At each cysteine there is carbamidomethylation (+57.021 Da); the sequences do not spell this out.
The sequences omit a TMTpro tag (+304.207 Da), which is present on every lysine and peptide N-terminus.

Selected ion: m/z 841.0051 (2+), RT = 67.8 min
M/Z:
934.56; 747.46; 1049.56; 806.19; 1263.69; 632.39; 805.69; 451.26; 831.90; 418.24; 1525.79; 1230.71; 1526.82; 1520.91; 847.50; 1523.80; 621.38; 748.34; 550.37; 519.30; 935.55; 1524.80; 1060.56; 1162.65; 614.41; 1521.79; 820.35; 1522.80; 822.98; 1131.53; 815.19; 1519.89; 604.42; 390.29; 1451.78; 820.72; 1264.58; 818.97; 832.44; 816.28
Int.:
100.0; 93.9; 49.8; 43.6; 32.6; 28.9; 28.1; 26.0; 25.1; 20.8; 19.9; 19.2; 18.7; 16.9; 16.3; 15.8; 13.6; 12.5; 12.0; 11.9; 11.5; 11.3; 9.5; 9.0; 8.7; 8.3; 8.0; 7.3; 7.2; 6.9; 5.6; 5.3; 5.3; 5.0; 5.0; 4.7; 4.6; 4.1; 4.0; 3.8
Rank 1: ITIN[+0.9840]SPEAVK
Probability correct: 99%
Mods: deamidation on N4; Theoretical neutral mass: 1679.9955 Da; Error: +0.1 ppm; Intensity explained: 70%; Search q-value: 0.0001; From protein: Maltose/maltodextrin ABC transporter, substrate binding periplasmic protein MalE (KY5_2223, A0A291Q685); Position in protein: 226-235; Measured neutral mass: 1679.996 Da; Order taken from the database: P6-E7
Assigned peaks: 451.26 y1, 550.37 y2, 621.38 y3, 847.50 y5, 934.56 y6, 1049.56 y7, 1162.65 y8, 1263.69 y9, 418.24 b1, 519.30 b2, 632.39 b3, 747.46 b4, 1060.56 b7, 1131.53 b8, 1230.71 b9, 614.41 b3-H2O, 390.29 a1, 831.90 prec-H2O(2+), 748.34 b4 isotope, 935.55 y6 isotope, 1264.58 y9 isotope

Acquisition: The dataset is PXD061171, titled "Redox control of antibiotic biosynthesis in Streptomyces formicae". Species sampled: Streptomyces formicae. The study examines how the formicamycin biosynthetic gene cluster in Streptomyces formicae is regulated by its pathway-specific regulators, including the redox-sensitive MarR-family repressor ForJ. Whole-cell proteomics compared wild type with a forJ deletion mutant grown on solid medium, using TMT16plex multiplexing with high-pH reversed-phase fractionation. Sample details: material: whole-cell biomass; medium: SFM agar; time: 5 days growth. The protease here was trypsin. MS instrument: Orbitrap Eclipse | fragmentation: CID. Fragment m/z values are accurate only to about 0.5.